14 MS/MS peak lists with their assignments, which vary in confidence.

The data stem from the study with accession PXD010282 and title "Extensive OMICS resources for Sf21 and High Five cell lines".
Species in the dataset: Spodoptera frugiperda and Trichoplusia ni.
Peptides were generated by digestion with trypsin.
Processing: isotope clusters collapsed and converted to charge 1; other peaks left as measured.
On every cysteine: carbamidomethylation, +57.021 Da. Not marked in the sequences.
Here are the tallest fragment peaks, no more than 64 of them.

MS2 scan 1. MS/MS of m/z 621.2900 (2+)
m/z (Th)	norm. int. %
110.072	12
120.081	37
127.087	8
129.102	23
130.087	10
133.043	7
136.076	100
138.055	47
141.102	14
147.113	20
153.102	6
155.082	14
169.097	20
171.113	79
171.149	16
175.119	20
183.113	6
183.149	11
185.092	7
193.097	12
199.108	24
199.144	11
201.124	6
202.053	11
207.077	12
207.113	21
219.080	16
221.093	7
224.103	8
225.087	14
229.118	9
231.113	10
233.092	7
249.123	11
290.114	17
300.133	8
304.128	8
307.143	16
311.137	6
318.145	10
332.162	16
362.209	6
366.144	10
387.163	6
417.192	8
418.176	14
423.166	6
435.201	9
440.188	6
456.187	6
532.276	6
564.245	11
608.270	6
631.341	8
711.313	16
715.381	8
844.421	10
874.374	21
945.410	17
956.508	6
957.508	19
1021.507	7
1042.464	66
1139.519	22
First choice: TPPAYFEQCK via the M+1 peak [99%]
Molecular formula: C56H81N13O17S
Ions assigned:
- 147.113: y1
- 307.143: y2
- 435.201: y3
- 564.245: y4
- 711.313: y5
- 874.374: y6
- 945.410: y7
- 1042.464: y8
- 1139.519: y9
- 199.108: b2
- 129.102: y1-H2O
- 130.087: y1-NH3
- 290.114: y2-NH3
- 417.192: y3-H2O
- 418.176: y3-NH3
- 171.113: a2
- 141.102: internal PA-CO
- 169.097: internal PA
- 311.137: internal YF
- 332.162: internal PAY
- 608.270: internal PAYFE
- 120.081: imm(F)
- 133.043: imm(C(cam))
- 136.076: imm(Y)

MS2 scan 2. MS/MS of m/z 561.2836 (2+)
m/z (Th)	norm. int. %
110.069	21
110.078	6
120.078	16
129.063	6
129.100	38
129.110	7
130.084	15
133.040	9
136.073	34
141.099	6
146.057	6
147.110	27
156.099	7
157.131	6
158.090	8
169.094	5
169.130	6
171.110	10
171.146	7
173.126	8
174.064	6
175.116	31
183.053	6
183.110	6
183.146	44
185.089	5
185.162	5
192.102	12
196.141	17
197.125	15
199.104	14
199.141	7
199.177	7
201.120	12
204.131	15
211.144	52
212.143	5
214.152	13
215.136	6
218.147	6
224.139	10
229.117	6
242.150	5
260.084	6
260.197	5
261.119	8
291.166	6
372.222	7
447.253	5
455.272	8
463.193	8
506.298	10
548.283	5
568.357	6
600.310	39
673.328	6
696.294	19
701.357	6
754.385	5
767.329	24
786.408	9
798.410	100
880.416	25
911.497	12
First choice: QLLASEW[Dioxidation]SR [85%]; else another sequence or form [15%]
Molecular formula: C48H76N14O17
Ions assigned:
- 175.116: y1
- 696.294: y5
- 767.329: y6
- 880.416: y7
- 242.150: b2
- 158.090: y1-NH3
- 463.193: y3-NH3
- 224.139: b2-H2O
- 214.152: a2

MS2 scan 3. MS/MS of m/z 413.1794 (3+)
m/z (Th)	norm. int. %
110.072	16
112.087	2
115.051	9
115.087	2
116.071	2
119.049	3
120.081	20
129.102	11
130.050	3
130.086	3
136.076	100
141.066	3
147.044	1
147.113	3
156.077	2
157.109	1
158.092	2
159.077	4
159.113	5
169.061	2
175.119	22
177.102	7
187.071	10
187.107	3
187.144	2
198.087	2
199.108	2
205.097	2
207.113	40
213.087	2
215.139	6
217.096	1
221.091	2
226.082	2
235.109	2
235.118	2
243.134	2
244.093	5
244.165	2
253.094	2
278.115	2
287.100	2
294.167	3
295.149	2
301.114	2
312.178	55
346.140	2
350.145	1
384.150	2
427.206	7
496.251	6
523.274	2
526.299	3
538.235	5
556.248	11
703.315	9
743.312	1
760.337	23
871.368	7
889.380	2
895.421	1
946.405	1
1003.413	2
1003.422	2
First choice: AYGGEGFEDHR [99%]
Molecular formula: C53H72N16O19 | Specificity: one end was not made by the enzyme
Ions assigned:
- 175.119: y1
- 312.178: y2
- 427.206: y3
- 556.248: y4
- 703.315: y5
- 760.337: y6
- 889.380: y7
- 946.405: y8
- 1003.422: y9
- 235.109: b2
- 157.109: y1-H2O
- 158.092: y1-NH3
- 294.167: y2-H2O
- 295.149: y2-NH3
- 538.235: y4-H2O
- 743.312: y6-NH3
- 871.368: y7-H2O
- 217.096: b2-H2O
- 207.113: a2
- 115.051: internal GG
- 159.077: internal GE-CO
- 169.061: internal GE-H2O
- 177.102: internal GF-CO
- 187.071: internal GE
- 205.097: internal GF
- 221.091: internal YG
- 226.082: internal GGE-H2O
- 244.093: internal GGE
- 253.094: internal DH
- 278.115: internal YGG
- 301.114: internal GGEG
- 110.072: imm(H)
- 112.087: imm(R-NH3)
- 120.081: imm(F)
- 136.076: imm(Y)

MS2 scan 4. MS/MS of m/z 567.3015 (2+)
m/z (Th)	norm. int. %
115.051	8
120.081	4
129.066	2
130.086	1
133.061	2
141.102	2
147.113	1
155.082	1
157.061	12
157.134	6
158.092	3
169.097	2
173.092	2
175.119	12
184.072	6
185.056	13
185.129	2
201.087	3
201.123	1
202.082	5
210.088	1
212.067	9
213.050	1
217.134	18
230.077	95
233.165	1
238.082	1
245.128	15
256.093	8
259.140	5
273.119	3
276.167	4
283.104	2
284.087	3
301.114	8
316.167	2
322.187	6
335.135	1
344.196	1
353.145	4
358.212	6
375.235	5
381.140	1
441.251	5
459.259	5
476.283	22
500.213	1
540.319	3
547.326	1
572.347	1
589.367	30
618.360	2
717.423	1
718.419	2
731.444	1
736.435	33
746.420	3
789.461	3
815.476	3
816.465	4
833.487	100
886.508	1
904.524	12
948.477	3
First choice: NN[Deamidated]APFLTVTR [65%]; else N[Deamidated]NAPFLTVTR [30%]
These differ only in where the modification sits.
Ions assigned (best match):
- 175.119: y1
- 276.167: y2
- 375.235: y3
- 476.283: y4
- 589.367: y5
- 736.435: y6
- 833.487: y7
- 904.524: y8
- 230.077: b2
- 301.114: b3
- 158.092: y1-NH3
- 259.140: y2-NH3
- 358.212: y3-NH3
- 459.259: y4-NH3
- 718.419: y6-H2O
- 815.476: y7-H2O
- 816.465: y7-NH3
- 886.508: y8-H2O
- 212.067: b2-H2O
- 213.050: b2-NH3
- 283.104: b3-H2O
- 284.087: b3-NH3
- 381.140: b4-NH3
- 202.082: a2
- 273.119: a3
- 141.102: internal AP-CO
- 169.097: internal AP
- 201.123: internal TV
- 217.134: internal PF-CO
- 245.128: internal PF
- 316.167: internal APF
- 120.081: imm(F)

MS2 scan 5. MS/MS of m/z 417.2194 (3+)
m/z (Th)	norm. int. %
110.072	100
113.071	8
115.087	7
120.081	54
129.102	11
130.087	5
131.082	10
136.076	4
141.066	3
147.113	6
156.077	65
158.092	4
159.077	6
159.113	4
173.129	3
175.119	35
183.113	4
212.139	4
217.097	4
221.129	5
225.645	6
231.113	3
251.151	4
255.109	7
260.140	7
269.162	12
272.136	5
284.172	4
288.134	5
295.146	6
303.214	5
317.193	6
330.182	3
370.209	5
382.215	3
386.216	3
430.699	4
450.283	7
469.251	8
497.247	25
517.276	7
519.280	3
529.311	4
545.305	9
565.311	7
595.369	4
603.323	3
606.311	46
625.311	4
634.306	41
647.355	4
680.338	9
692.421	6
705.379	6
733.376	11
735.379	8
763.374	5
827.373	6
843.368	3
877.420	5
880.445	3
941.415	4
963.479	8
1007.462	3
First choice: DRPQHVFTLH [99%]
Molecular formula: C56H84N18O15 | Specificity: one end was not made by the enzyme
Ions assigned:
- 156.077: y1
- 269.162: y2
- 370.209: y3
- 517.276: y4
- 272.136: b2
- 497.247: b4
- 634.306: b5
- 733.376: b6
- 880.445: b7
- 251.151: y2-H2O
- 255.109: b2-NH3
- 963.479: b8-H2O
- 469.251: a4
- 606.311: a5
- 705.379: a6
- 519.280: internal RPQH
- 110.072: imm(H)
- 120.081: imm(F)

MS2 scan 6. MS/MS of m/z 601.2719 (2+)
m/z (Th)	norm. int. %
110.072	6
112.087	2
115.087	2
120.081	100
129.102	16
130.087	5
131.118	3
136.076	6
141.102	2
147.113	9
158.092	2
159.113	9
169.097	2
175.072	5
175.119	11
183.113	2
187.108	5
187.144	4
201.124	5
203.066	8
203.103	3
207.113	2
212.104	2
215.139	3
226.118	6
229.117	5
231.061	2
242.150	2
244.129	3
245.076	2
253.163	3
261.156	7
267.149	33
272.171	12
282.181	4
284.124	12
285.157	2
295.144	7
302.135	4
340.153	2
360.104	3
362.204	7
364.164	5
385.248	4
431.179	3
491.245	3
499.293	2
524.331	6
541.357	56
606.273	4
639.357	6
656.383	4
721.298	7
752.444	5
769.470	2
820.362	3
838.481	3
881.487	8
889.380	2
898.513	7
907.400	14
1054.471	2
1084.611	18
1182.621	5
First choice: FFSVDDETNK [99%]
Molecular formula: C53H76N12O20 | Specificity: one end was not made by the enzyme
Ions assigned:
- 147.113: y1
- 261.156: y2
- 362.204: y3
- 491.245: y4
- 606.273: y5
- 721.298: y6
- 820.362: y7
- 907.400: y8
- 1054.471: y9
- 295.144: b2
- 129.102: y1-H2O
- 130.087: y1-NH3
- 244.129: y2-NH3
- 364.164: b3-H2O
- 267.149: a2
- 159.113: internal SV-CO
- 169.097: internal SV-H2O
- 187.108: internal SV
- 203.066: internal DD-CO
- 231.061: internal DD
- 245.076: internal DE
- 284.124: internal SVD-H2O
- 302.135: internal SVD
- 360.104: internal DDE
- 120.081: imm(F)

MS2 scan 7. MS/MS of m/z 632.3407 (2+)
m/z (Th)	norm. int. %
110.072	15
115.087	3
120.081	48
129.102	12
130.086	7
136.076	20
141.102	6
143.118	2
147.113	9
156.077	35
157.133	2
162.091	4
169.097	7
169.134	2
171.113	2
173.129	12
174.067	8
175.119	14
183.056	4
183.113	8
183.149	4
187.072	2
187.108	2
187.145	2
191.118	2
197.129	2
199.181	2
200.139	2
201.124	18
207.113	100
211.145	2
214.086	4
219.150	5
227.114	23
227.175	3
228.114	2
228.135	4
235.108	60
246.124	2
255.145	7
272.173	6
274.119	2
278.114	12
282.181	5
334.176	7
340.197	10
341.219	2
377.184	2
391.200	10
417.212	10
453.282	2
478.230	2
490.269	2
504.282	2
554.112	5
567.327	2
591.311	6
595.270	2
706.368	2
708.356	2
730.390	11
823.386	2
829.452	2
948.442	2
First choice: SFVTVYNLLAH [99%]
Molecular formula: C60H90N14O16 | Specificity: one end was not made by the enzyme
Ions assigned:
- 156.077: y1
- 227.114: y2
- 340.197: y3
- 453.282: y4
- 567.327: y5
- 730.390: y6
- 829.452: y7
- 235.108: b2
- 334.176: b3
- 417.212: b4-H2O
- 207.113: a2
- 173.129: internal VT-CO
- 183.113: internal VT-H2O
- 199.181: internal LL-CO
- 200.139: internal NL-CO
- 201.124: internal VT
- 227.175: internal LL
- 228.135: internal NL
- 278.114: internal YN
- 341.219: internal NLL
- 377.184: internal VYN
- 391.200: internal YNL
- 478.230: internal TVYN
- 490.269: internal VYNL
- 504.282: internal YNLL
- 110.072: imm(H)
- 120.081: imm(F)
- 136.076: imm(Y)

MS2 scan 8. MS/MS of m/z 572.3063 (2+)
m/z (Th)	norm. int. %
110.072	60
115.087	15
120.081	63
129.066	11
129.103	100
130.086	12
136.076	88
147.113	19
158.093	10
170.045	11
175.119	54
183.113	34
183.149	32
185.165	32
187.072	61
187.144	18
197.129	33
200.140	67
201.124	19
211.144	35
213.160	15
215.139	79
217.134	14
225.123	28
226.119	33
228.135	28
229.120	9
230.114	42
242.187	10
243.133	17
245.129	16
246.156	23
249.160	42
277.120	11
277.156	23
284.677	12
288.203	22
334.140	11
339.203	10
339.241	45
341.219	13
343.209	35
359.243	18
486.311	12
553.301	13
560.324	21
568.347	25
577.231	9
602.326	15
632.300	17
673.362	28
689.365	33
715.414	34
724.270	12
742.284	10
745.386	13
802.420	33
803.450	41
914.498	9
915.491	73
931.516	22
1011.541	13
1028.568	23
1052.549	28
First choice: ELGEFPLKPN [70%]; else another sequence or form [30%]
Ions assigned:
- 230.114: y2
- 568.347: y5
- 284.677: y5²⁺
- 715.414: y6
- 243.133: b2
- 914.498: b8
- 225.123: b2-H2O
- 215.139: a2
- 120.081: imm(F)

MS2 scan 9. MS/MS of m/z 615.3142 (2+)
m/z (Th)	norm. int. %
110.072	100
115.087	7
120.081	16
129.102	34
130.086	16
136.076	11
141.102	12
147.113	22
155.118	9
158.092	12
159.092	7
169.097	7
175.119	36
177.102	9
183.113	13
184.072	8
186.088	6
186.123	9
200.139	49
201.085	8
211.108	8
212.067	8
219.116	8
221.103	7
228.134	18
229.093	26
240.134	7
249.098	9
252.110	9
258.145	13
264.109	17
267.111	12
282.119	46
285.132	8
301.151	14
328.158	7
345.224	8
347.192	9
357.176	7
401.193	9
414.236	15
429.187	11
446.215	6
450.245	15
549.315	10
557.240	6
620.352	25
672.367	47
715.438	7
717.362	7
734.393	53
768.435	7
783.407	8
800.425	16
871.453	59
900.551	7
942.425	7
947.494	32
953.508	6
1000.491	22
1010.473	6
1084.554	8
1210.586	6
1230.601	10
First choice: NLEHNAVFQR via the M+2 peak [90%]
Molecular formula: C53H82N18O16
Ions assigned:
- 175.119: y1
- 450.245: y3
- 549.315: y4
- 620.352: y5
- 734.393: y6
- 871.453: y7
- 1000.491: y8
- 228.134: b2
- 357.176: b3
- 158.092: y1-NH3
- 717.362: y6-NH3
- 211.108: b2-NH3
- 200.139: a2
- 186.088: internal NA
- 249.098: internal EH-H2O
- 252.110: internal HN
- 267.111: internal EH
- 110.072: imm(H)
- 120.081: imm(F)

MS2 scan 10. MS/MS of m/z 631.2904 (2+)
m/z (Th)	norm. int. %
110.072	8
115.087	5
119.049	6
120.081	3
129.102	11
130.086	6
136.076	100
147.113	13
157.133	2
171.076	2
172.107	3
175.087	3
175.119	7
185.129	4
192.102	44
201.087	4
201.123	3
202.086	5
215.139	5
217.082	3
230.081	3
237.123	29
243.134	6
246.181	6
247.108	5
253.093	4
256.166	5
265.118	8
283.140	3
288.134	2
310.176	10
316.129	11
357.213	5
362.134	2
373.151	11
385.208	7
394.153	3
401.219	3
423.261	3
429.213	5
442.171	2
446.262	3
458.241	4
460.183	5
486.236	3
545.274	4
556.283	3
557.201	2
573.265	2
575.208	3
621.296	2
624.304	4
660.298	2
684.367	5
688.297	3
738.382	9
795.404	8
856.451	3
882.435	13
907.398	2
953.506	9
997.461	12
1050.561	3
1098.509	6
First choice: YTDSGPW[Dioxidation]IYK [90%]
Molecular formula: C59H80N12O19
Ions assigned:
- 147.113: y1
- 310.176: y2
- 423.261: y3
- 738.382: y5
- 795.404: y6
- 882.435: y7
- 997.461: y8
- 1098.509: y9
- 265.118: b2
- 129.102: y1-H2O
- 130.086: y1-NH3
- 624.304: y4-NH3
- 247.108: b2-H2O
- 362.134: b3-H2O
- 237.123: a2
- 217.082: internal TD
- 288.134: internal PW[Dioxidation]-CO
- 316.129: internal PW[Dioxidation]
- 373.151: internal GPW[Dioxidation]
- 429.213: internal PW[Dioxidation]I
- 460.183: internal SGPW[Dioxidation]
- 486.236: internal GPW[Dioxidation]I
- 136.076: imm(Y)

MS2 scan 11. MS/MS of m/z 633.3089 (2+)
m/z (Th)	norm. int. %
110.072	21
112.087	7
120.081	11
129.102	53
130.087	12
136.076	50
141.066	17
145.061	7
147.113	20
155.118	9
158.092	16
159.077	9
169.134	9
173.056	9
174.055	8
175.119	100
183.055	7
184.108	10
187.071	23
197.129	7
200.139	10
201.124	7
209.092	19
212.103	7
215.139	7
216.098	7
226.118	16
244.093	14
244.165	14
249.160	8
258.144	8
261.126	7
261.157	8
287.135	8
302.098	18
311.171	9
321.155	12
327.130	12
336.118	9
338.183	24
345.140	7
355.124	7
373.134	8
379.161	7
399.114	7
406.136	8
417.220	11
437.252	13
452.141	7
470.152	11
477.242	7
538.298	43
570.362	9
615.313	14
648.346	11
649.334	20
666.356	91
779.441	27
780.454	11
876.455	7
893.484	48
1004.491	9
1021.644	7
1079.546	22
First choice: AN[Deamidated]GENIQTVYR [98%]
Molecular formula: C53H84N16O20
Ions assigned:
- 175.119: y1
- 338.183: y2
- 437.252: y3
- 538.298: y4
- 666.356: y5
- 779.441: y6
- 893.484: y7
- 1079.546: y9
- 187.071: b2
- 244.093: b3
- 373.134: b4
- 158.092: y1-NH3
- 321.155: y2-NH3
- 648.346: y5-H2O
- 649.334: y5-NH3
- 876.455: y7-NH3
- 355.124: b4-H2O
- 470.152: b5-NH3
- 159.077: a2
- 216.098: a3
- 345.140: a4
- 145.061: internal N[Deamidated]G-CO
- 173.056: internal N[Deamidated]G
- 201.124: internal TV
- 302.098: internal N[Deamidated]GE
- 112.087: imm(R-NH3)
- 136.076: imm(Y)

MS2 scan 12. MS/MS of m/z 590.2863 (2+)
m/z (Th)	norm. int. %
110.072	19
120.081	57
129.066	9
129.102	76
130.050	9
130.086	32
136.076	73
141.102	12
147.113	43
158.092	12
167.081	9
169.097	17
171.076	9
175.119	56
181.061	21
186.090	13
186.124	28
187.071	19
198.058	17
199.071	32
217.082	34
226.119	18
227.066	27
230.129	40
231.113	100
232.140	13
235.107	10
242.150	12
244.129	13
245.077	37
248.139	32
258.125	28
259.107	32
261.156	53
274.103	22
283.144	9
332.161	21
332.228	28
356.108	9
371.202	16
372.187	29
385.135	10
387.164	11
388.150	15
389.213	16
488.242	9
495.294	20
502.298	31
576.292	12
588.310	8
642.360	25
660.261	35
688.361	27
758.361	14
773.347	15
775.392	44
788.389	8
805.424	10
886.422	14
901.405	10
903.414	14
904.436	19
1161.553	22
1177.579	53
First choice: QFESGELQNK [99%]
Molecular formula: C50H78N14O19 | Specificity: one end was not made by the enzyme
Ions assigned:
- 147.113: y1
- 261.156: y2
- 389.213: y3
- 502.298: y4
- 688.361: y6
- 775.392: y7
- 904.436: y8
- 129.102: y1-H2O
- 130.086: y1-NH3
- 244.129: y2-NH3
- 371.202: y3-H2O
- 372.187: y3-NH3
- 758.361: y7-NH3
- 886.422: y8-H2O
- 258.125: b2-H2O
- 259.107: b2-NH3
- 387.164: b3-H2O
- 388.150: b3-NH3
- 660.261: b6-H2O
- 773.347: b7-H2O
- 901.405: b8-H2O
- 248.139: a2
- 274.103: internal ESG
- 120.081: imm(F)

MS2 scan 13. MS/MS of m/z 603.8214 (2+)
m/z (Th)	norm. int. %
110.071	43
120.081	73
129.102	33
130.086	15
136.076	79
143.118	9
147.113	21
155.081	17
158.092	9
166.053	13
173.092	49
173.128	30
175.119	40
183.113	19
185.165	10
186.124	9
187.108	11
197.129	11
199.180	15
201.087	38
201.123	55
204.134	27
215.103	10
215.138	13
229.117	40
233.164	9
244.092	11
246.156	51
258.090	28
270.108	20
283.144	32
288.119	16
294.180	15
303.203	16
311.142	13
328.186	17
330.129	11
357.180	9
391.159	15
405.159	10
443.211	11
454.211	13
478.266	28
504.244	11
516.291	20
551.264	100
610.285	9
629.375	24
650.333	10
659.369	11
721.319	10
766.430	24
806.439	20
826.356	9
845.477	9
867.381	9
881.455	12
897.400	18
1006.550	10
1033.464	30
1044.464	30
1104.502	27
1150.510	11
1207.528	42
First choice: AESLFDQLVGK [99%]
Molecular formula: C54H87N13O18
Ions assigned:
- 147.113: y1
- 204.134: y2
- 303.203: y3
- 659.369: y6
- 806.439: y7
- 1006.550: y9
- 201.087: b2
- 288.119: b3
- 129.102: y1-H2O
- 130.086: y1-NH3
- 186.124: y2-H2O
- 187.108: y2-NH3
- 270.108: b3-H2O
- 173.092: a2
- 391.159: internal FDQ
- 504.244: internal LFDQ
- 120.081: imm(F)

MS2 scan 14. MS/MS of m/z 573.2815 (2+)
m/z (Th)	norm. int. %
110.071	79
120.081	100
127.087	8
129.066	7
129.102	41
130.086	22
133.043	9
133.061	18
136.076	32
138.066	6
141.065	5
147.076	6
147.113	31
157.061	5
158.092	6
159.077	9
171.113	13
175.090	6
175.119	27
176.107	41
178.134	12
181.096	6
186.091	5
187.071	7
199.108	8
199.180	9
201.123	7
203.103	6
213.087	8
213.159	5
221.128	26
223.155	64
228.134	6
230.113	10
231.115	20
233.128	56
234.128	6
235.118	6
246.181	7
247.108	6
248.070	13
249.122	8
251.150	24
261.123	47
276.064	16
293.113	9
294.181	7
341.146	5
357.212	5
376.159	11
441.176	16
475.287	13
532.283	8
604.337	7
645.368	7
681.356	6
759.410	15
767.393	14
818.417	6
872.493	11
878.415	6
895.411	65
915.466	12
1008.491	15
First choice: HISCLAAW[Dioxidation]R [35%]; else another sequence or form [65%]
Ions assigned:
- 175.119: y1
- 895.411: y7
- 1008.491: y8
- 251.150: b2
- 158.092: y1-NH3
- 376.159: y2-NH3
- 223.155: a2
- 110.071: imm(H)
- 133.043: imm(C(cam))